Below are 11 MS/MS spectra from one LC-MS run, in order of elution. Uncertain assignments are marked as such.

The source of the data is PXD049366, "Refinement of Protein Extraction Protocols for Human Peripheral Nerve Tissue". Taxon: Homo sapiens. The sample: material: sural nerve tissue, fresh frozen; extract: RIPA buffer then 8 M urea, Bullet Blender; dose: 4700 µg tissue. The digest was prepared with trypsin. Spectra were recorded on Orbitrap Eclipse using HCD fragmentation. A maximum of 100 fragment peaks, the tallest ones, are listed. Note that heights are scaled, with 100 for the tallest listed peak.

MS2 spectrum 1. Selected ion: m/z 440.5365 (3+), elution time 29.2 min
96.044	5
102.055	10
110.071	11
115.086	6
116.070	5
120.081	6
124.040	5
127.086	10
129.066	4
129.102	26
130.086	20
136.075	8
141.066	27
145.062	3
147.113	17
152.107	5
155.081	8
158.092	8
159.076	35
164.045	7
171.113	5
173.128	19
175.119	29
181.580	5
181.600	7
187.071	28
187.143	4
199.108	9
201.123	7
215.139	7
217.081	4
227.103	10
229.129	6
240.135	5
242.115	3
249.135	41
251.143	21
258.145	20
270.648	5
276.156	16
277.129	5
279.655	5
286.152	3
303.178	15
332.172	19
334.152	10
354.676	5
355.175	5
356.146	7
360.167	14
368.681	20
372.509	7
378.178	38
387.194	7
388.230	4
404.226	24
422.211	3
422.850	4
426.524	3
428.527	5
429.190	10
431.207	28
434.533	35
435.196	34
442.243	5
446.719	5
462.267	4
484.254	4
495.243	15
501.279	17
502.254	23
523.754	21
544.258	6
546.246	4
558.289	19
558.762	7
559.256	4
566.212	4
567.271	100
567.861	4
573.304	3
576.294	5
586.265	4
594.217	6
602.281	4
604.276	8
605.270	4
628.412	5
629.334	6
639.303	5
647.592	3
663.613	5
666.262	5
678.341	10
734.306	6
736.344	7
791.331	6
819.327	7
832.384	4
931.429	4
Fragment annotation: no assignments
Possible peptides: no confident match

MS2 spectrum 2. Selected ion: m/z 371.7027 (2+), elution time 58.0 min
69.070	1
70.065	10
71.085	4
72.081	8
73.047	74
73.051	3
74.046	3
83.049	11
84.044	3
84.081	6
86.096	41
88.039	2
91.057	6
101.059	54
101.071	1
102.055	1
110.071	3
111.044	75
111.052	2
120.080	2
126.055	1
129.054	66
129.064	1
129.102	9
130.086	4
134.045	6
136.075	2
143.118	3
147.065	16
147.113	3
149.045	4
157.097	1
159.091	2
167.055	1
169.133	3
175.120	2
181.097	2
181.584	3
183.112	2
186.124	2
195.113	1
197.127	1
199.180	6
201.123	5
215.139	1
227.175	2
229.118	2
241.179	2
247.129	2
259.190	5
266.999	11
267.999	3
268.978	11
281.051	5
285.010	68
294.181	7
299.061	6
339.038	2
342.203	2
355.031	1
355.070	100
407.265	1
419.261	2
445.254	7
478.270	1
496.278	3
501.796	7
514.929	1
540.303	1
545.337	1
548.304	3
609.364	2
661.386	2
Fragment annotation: no assignments
Possible peptides: none found

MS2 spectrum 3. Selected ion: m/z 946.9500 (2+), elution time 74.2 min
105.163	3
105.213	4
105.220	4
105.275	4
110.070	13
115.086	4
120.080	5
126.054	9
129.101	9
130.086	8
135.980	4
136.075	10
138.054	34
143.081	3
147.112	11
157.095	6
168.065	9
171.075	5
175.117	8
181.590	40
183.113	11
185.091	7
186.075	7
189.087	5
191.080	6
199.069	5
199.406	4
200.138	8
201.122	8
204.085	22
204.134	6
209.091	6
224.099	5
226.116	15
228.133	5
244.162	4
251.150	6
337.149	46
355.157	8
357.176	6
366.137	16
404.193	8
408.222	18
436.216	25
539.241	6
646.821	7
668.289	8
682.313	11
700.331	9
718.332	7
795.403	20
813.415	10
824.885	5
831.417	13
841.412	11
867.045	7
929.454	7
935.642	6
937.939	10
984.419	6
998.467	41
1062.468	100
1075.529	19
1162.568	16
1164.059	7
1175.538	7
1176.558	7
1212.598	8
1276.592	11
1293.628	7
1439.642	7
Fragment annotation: 129.10 [y1-H2O], 130.09 [y1-NH3], 136.08 [immonium Y], 147.11 [y1], 209.09 [b2-H2O], 337.15 [b3-H2O], 355.16 [b3], 436.22 [b4-H2O], 539.24 [internal PPSQE], 700.33 [b6-H2O], 718.33 [b6], 813.42 [b7-H2O], 824.89 [y14-H2O++], 831.42 [b7], 937.94 [p-H2O++], 998.47 [y9-CH4SO], 1062.47 [y9], 1175.54 [y10], 1212.60 [y11-CH4SO], 1276.59 [y11], 1439.64 [y12]
Possible peptides: {"EPQVYTLPPSQEEM[Oxidation]TK": "20%", "EPQVYTLP[Oxidation]PSQEEMTK": "10%", "EPQVYTLPP[Oxidation]SQEEMTK": "10%", "other": "60%"}
The peaks do not settle the modification site.

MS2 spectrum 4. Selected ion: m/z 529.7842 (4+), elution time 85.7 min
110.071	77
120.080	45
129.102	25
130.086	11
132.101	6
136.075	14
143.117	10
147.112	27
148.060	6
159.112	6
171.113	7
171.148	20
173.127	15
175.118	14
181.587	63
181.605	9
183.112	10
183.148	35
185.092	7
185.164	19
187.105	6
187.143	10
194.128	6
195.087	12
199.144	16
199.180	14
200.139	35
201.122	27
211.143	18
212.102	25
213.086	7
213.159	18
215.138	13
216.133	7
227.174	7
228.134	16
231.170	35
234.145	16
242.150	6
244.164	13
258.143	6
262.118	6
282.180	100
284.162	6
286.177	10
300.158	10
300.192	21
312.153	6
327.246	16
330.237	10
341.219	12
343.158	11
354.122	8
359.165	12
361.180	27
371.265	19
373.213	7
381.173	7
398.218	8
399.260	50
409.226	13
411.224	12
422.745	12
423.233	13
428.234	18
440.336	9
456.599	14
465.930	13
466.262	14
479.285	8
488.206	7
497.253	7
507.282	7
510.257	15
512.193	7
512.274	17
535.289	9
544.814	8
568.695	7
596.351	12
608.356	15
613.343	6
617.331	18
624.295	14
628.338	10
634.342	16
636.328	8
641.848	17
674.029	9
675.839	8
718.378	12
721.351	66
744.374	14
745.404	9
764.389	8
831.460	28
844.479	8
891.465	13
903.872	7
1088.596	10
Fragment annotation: 110.07 [immonium H], 120.08 [immonium F], 129.10 [y1-H2O], 130.09 [y1-NH3], 147.11 [y1], 183.15 [a2], 211.14 [b2], 216.13 [y2-H2O], 234.15 [y2], 361.18 [y6++], 373.21 [b6++], 398.22 [internal FLH], 409.23 [b10+++], 422.75 [b7++], 428.23 [b11+++], 465.93 [b12+++], 466.26 [b12+++ M+1], 479.29 [b8++], 510.26 [y4], 544.81 [b9++], 608.36 [b5], 613.34 [b10++], 624.30 [y5], 628.34 [b16+++], 641.85 [b11++], 721.35 [y6], 745.40 [b6], 844.48 [b7], 891.47 [y8], 1088.60 [b9]
Possible peptides: {"PLFLHHVIMHGIPNFESK": "99%"}

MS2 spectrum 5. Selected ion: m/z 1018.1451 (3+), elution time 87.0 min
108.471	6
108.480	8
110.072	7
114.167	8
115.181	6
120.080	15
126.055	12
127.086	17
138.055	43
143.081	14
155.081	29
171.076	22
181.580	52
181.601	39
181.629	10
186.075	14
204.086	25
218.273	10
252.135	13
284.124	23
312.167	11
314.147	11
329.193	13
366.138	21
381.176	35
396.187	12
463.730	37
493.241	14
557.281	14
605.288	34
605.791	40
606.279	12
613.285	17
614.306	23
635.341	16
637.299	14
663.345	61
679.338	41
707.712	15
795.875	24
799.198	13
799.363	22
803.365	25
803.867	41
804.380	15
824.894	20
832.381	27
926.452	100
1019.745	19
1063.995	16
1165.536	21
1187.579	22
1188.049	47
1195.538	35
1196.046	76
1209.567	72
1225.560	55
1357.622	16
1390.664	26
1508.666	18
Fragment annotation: 120.08 [immonium F], 252.14 [internal GPP], 284.12 [internal PGE], 312.17 [y3-NH3], 329.19 [y3], 381.18 [internal PPGE], 396.19 [internal P[Oxidation]GPQ], 463.73 [y10++], 493.24 [internal P[Oxidation]GPPGA], 557.28 [y5], 613.29 [y13++], 614.31 [y6], 663.35 [b8], 803.37 [y17++], 803.87 [y17++ M+1], 926.45 [y10], 1195.54 [y25++], 1196.05 [y25++ M+1], 1225.56 [y13], 1390.66 [b15], 1508.67 [y16]
Possible peptides: {"GLP[Oxidation]GPPGAP[Oxidation]GPQGFQGPPGEP[Oxidation]GEPGASGPMGPR": "10%", "GLP[Oxidation]GPPGAP[Oxidation]GPQGFQGPP[Oxidation]GEPGEPGASGPMGPR": "10%", "GLPGPP[Oxidation]GAP[Oxidation]GPQGFQGPP[Oxidation]GEPGEPGASGPMGPR": "10%", "other": "70%"}
The peaks do not settle the modification site.

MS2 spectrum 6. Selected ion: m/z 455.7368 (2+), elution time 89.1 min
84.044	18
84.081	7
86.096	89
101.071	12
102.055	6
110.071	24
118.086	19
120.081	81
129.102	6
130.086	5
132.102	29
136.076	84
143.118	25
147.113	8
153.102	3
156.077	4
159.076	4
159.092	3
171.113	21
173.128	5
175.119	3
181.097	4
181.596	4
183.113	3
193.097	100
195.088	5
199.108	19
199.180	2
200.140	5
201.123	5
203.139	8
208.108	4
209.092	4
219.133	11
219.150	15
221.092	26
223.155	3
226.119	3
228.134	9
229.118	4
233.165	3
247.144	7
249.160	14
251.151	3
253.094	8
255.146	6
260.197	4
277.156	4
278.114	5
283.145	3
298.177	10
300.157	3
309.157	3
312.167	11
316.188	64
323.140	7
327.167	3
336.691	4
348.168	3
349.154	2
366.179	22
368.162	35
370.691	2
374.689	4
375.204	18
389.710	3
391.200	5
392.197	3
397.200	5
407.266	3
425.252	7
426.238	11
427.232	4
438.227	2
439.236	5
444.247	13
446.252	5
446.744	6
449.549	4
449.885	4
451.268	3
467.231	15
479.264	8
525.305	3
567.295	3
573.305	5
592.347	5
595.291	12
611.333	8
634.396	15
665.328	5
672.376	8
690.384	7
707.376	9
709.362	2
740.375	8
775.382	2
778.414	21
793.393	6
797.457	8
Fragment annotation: 84.04 [immonium Q-NH3], 101.07 [immonium Q], 118.09 [y1], 120.08 [immonium F], 136.08 [immonium Y], 171.11 [internal PT-CO], 181.10 [internal PT-H2O], 193.10 [a2], 199.11 [internal PT], 200.14 [internal VQ-CO], 201.12 [y2-H2O], 219.13 [y2], 219.15 [internal FV-CO], 221.09 [b2], 226.12 [internal QP], 228.13 [internal VQ], 247.14 [internal FV], 298.18 [y3-H2O], 309.16 [internal QPT-H2O], 316.19 [y3], 327.17 [internal QPT], 368.16 [b3], 375.20 [internal FVQ], 426.24 [y4-H2O], 439.24 [a4], 444.25 [y4], 467.23 [b4], 525.31 [y5-H2O], 567.30 [a5], 595.29 [b5], 672.38 [y6-H2O], 690.38 [y6], 775.38 [b7-H2O], 793.39 [b7]
Possible peptides: {"GYFVQPTV": "99%"}

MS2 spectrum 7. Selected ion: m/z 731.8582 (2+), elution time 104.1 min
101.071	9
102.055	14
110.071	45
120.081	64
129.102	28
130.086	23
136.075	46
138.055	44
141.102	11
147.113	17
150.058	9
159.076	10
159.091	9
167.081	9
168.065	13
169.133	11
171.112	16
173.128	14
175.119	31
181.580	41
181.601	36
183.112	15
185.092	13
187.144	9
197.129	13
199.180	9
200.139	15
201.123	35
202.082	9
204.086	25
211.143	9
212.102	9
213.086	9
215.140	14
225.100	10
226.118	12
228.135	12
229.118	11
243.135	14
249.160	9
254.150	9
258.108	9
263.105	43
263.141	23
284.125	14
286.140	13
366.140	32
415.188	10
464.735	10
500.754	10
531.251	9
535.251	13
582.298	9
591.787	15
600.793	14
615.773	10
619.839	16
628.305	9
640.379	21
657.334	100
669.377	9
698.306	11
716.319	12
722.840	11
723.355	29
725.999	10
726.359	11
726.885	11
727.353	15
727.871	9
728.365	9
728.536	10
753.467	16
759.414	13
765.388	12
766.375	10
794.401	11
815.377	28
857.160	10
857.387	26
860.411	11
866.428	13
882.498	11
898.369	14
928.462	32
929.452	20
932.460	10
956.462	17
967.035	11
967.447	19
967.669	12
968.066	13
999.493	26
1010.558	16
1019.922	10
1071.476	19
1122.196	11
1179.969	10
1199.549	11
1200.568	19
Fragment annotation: 102.06 [immonium E], 150.06 [y1], 169.13 [a2], 197.13 [b2], 263.14 [y2], 535.25 [y5], 815.38 [b8], 928.46 [b9], 999.49 [b10], 1200.57 [b12]
Possible peptides: {"VPSTETEALASNLM": "80%", "other": "20%"}

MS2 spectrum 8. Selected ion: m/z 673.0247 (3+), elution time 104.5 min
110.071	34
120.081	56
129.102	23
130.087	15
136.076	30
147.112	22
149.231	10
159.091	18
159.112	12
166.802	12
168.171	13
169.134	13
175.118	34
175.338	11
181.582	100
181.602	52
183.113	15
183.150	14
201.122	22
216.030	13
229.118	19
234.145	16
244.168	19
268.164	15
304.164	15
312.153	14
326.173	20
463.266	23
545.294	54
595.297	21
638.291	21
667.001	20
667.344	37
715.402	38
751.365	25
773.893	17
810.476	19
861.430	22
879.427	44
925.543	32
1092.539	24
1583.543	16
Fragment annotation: 129.10 [y1-H2O], 130.09 [y1-NH3], 147.11 [y1], 234.15 [y2], 268.16 [internal PLG], 463.27 [y9++], 545.29 [y5], 638.29 [b6], 667.34 [p-NH3+++], 715.40 [y7], 751.37 [b7], 810.48 [y8-H2O], 879.43 [b8], 925.54 [y9], 1092.54 [b10]
Possible peptides: {"APEEPNIQVNPLGIPVN[Deamidated]SK": "85%", "other": "15%"}

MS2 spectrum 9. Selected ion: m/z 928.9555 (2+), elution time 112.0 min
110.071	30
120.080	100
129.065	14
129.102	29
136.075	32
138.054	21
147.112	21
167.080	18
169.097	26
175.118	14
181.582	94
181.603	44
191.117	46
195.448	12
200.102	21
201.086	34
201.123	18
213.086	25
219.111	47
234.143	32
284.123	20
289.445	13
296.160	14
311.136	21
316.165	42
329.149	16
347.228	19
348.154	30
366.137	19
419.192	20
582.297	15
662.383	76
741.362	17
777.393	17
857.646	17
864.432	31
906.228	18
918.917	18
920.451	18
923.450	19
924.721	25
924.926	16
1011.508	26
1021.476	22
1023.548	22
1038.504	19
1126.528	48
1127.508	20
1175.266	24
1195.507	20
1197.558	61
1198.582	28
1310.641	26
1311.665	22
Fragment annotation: 120.08 [immonium F], 129.10 [y1-H2O], 147.11 [y1], 169.10 [internal PA], 191.12 [a2], 200.10 [internal AQ], 201.09 [internal AE], 201.12 [internal IS], 213.09 [internal DP], 219.11 [b2], 234.14 [y2], 284.12 [internal DPA], 316.17 [internal PAF], 347.23 [y3], 348.15 [b3], 419.19 [b4], 662.38 [y6], 864.43 [y8], 920.45 [p-NH3++], 1011.51 [y9], 1126.53 [y10], 1195.51 [b11], 1197.56 [y11], 1310.64 [y12]
Possible peptides: {"FAEAQIADFSDPAFISK": "99%"}

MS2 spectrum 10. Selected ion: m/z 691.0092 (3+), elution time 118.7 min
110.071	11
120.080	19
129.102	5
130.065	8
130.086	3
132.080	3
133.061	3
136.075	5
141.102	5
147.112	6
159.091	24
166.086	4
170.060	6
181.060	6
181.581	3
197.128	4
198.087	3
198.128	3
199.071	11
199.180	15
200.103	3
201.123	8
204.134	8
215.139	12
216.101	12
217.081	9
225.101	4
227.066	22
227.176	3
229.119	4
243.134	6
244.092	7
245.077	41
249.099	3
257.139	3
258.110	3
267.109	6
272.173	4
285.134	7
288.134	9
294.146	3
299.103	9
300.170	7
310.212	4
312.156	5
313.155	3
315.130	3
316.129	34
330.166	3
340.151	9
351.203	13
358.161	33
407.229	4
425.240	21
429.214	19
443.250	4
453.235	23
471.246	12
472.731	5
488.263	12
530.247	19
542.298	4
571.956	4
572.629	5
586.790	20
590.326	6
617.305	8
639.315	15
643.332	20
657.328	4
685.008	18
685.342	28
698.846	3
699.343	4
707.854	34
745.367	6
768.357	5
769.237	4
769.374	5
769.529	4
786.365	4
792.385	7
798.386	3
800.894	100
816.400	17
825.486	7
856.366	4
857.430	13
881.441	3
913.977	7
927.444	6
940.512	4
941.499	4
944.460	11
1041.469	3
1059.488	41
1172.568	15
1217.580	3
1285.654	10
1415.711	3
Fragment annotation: 110.07 [immonium H], 120.08 [immonium F], 129.10 [y1-H2O], 130.09 [y1-NH3], 147.11 [y1], 159.09 [immonium W], 199.18 [internal LI-CO], 200.10 [internal QA], 201.12 [internal DL-CO], 204.13 [y2], 215.14 [internal EL-CO], 217.08 [a2], 227.07 [b2-H2O], 227.18 [internal LI], 229.12 [internal DL], 243.13 [internal EL], 244.09 [internal N[Deamidated]Q], 245.08 [b2], 249.10 [internal EH-H2O], 257.14 [internal HF-CO], 258.11 [internal QE], 267.11 [internal EH], 285.13 [internal HF], 288.13 [internal WE-CO], 300.17 [internal IW], 315.13 [internal N[Deamidated]QA], 316.13 [internal WE], 330.17 [a3], 340.15 [b3-H2O], 351.20 [y3], 358.16 [b3], 429.21 [internal IWE], 443.25 [a4], 453.24 [b4-H2O], 471.25 [b4], 472.73 [y8++], 488.26 [y4], 530.25 [y9++], 542.30 [internal LIWE], 571.96 [y14+++], 586.79 [y10++], 617.31 [y5], 639.32 [b5-H2O], 643.33 [y11++], 657.33 [b5], 685.01 [p-H2O+++], 685.34 [p-H2O+++ M+1], 698.85 [y12-H2O++], 699.34 [y12-NH3++], 707.85 [y12++], 745.37 [y6], 768.36 [b6-H2O], 786.37 [b6], 792.39 [y13-NH3++], 798.39 [y7-H2O], 800.89 [y13++], 816.40 [y7], 857.43 [y14++], 881.44 [b7-H2O], 913.98 [y15++], 944.46 [y8], 1041.47 [y9-H2O], 1059.49 [y9], 1172.57 [y10], 1285.65 [y11]
Possible peptides: {"EDLIWELLN[Deamidated]QAQEHFGK": "99%"}

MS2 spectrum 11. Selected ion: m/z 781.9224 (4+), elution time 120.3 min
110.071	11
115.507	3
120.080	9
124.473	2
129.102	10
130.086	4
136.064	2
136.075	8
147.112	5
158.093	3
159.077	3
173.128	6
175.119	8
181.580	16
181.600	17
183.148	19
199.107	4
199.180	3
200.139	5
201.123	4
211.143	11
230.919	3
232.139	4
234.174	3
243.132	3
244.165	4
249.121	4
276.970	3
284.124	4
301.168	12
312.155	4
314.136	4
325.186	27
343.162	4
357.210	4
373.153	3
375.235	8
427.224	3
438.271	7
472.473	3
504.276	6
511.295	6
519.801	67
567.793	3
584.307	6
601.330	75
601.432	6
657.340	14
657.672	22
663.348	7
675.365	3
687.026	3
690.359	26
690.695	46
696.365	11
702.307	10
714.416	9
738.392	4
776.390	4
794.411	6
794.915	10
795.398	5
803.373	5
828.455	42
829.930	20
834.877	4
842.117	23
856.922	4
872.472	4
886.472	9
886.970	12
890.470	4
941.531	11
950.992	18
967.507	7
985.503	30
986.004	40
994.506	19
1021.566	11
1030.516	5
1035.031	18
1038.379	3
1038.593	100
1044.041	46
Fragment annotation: 110.07 [immonium H], 120.08 [immonium F], 136.08 [immonium Y], 158.09 [y1-NH3], 173.13 [internal SL-CO], 175.12 [y1], 183.15 [internal PL-CO], 201.12 [internal SL], 211.14 [internal PL], 243.13 [internal LE], 249.12 [internal TF], 301.17 [y5++], 314.14 [internal PES], 325.19 [internal PLN], 343.16 [internal LN[Deamidated]N], 357.21 [b3], 375.24 [y3], 438.27 [internal PLNL], 504.28 [y4], 519.80 [y9++], 584.31 [y5-NH3], 601.33 [y5], 663.35 [b17+++], 696.37 [b18+++], 714.42 [y6], 794.41 [b13++], 794.92 [b13++ M+1], 828.46 [y7], 829.93 [b14++], 842.12 [b22+++], 886.47 [b15++], 886.97 [b15++ M+1], 941.53 [y8], 950.99 [b16++], 985.50 [b17-H2O++], 986.00 [b17-NH3++], 994.51 [b17++], 1021.57 [y9-NH3], 1035.03 [b18-H2O++], 1038.59 [y9], 1044.04 [b18++]
Possible peptides: {"KLN[Deamidated]NLTFLYLDHNALESVPLNLPESLR": "65%", "KLNN[Deamidated]LTFLYLDHNALESVPLNLPESLR": "15%", "KLNNLTFLYLDHN[Deamidated]ALESVPLNLPESLR": "10%"}
The peaks do not settle the modification site.